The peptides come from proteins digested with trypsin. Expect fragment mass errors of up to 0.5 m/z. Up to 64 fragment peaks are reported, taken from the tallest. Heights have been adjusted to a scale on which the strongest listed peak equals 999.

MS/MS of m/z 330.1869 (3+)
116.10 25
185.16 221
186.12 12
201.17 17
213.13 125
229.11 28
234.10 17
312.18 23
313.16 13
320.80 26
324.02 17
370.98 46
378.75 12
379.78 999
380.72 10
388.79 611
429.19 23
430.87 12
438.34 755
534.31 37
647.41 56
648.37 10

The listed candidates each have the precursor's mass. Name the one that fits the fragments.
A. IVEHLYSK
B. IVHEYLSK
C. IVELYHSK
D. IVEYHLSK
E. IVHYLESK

Candidate C: IVELYHSK. Matched b and y ions stand at 6 for A, 4 for B, 9 for C, 6 for D and 4 for E.

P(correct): 99%
Annotation:
185.16,a2
213.13,b2
370.98,y3
379.78,y6-H2O^2
388.79,y6^2
429.19,y7-H2O^2
438.34,y7^2
534.31,y4
647.41,y5
648.37,y5+i